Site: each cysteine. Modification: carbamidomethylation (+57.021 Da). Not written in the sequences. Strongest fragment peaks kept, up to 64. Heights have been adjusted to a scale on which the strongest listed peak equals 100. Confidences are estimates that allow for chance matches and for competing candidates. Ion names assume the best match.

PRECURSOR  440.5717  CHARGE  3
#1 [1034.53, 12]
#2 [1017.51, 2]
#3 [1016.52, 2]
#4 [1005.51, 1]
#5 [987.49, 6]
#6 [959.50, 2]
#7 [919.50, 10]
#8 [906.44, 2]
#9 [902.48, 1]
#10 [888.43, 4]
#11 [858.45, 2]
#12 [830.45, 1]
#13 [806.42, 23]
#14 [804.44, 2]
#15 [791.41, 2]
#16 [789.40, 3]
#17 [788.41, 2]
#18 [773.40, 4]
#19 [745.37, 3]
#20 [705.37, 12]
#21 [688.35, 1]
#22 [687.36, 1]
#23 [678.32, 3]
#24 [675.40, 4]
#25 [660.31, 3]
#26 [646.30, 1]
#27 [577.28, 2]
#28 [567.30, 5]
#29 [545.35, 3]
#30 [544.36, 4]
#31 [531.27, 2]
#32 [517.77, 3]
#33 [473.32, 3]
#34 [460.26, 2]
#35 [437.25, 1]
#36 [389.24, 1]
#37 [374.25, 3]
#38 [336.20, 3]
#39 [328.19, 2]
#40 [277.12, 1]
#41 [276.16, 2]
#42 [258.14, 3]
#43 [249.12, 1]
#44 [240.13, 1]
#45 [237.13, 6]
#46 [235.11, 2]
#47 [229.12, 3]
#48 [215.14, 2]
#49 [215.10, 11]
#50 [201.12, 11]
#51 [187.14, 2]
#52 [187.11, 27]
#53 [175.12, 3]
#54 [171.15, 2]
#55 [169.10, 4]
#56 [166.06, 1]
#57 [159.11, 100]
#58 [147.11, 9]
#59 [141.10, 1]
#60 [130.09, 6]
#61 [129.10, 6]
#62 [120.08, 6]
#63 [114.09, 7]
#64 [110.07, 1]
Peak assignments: 147.11 -> y1, 276.16 -> y2, 389.24 -> y3, 705.37 -> y5, 806.42 -> y6, 919.50 -> y7, 460.26 -> y7++, 1034.53 -> y8, 517.77 -> y8++, 567.30 -> y9++, 187.11 -> b2, 129.10 -> y1-H2O, 130.09 -> y1-NH3, 258.14 -> y2-H2O, 687.36 -> y5-H2O, 688.35 -> y5-NH3, 788.41 -> y6-H2O, 789.40 -> y6-NH3, 902.48 -> y7-NH3, 1016.52 -> y8-H2O, 1017.51 -> y8-NH3, 169.10 -> b2-H2O, 159.11 -> a2, 201.12 -> int(DL-CO), 215.10 -> int(VD), 229.12 -> int(DL), 328.19 -> int(VDL), 531.27 -> int(LTCR)
Call: SVVDLTCRLEK
Confidence in the match: 99%
Elemental formula: C55H98N16O19S; Theoretical neutral mass: 1318.6915 Da; Matched intensity: 73%; Species: Homo sapiens; Neutral mass: 1318.693 Da; Stretches of unproven order: S1-V2, C7-R8

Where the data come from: Material from Homo sapiens was analysed. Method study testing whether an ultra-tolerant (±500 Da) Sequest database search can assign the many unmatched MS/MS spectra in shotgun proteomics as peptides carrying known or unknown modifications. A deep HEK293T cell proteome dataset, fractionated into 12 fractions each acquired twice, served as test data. Conditions of this sample: strain: HEK293T; material: cells; method: Q Exactive, data-dependent MS/MS. Fragmentation used: HCD.